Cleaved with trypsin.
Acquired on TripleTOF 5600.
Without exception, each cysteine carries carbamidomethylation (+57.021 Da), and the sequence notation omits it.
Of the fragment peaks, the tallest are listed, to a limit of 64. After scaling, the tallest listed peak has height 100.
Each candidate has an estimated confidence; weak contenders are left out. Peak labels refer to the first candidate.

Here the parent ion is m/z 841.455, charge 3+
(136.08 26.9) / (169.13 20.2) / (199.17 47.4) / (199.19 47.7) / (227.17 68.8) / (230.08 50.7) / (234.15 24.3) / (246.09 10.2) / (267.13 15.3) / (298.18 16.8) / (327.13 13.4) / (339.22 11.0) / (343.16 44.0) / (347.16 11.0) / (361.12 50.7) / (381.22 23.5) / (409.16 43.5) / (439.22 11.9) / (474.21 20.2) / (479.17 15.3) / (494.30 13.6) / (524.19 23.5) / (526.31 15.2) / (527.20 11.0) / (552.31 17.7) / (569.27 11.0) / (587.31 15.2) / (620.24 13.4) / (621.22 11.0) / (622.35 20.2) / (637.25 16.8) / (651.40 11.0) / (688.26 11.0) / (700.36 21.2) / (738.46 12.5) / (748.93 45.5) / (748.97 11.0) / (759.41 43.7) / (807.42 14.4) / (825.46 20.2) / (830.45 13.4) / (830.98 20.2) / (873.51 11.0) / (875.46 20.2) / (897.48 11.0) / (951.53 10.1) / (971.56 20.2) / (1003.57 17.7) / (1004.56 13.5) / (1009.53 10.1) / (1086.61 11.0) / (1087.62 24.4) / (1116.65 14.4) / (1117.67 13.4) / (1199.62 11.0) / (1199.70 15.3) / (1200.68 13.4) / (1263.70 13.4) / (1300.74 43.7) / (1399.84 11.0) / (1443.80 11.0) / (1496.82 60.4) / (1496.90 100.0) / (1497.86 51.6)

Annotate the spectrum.
imm(Y) = 136.08, b2 = 227.17, y2 = 234.15, internal-IDN = 343.16, internal-DNM = 361.12, y3 = 381.22, y4 = 494.30, b5-NH3 = 552.31, y5 = 622.35, y13++ = 748.93, y6 = 759.41, y14++ = 830.45, y8 = 971.56, y9 = 1086.61, y10 = 1199.70, y11 = 1300.74, y13 = 1496.82

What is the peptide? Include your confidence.
1. IIIDNMYYPVTLDVLHQIFSK | 0.99

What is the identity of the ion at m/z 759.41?
The ion at m/z 759.41 is y6, corresponding to the last 6 residues (HQIFSK), charge 1+.

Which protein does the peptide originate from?
Polypyrimidine tract-binding protein 2 (PTBP2, Q9UKA9), residues 183 to 203.

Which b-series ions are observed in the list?
b2.